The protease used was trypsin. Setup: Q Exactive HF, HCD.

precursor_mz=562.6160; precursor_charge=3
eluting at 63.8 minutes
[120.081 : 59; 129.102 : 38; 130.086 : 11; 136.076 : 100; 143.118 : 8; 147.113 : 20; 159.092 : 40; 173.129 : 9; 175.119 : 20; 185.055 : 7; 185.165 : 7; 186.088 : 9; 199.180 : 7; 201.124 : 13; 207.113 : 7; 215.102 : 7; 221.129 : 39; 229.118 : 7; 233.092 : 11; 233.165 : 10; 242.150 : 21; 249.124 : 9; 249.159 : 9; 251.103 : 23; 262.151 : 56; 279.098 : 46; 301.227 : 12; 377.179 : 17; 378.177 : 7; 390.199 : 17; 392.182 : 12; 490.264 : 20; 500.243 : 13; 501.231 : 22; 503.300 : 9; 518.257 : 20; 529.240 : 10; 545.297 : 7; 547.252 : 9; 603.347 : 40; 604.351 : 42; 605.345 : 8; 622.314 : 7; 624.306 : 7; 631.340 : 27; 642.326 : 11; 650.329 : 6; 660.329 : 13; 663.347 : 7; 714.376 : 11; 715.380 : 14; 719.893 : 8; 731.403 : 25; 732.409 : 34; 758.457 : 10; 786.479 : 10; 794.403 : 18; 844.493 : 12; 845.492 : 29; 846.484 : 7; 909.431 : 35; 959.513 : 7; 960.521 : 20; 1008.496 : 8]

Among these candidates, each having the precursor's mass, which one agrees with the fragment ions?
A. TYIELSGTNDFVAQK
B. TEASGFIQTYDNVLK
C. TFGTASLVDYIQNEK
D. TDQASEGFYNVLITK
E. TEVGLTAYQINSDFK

It is C, TFGTASLVDYIQNEK.

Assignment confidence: 99%
Peak identities: 120.081 [F immonium] | 129.102 [y1-H2O] | 130.086 [y1-NH3] | 136.076 [Y immonium] | 147.113 [y1] | 221.129 [a2] | 249.124 [b2] | 377.179 [internal FGTA] | 390.199 [y3] | 392.182 [internal DYI] | 500.243 [y4-H2O] | 501.231 [y4-NH3] | 518.257 [y4] | 547.252 [b6-H2O] | 631.340 [y5] | 660.329 [b7-H2O] | 794.403 [y6] | 909.431 [y7] | 1008.496 [y8]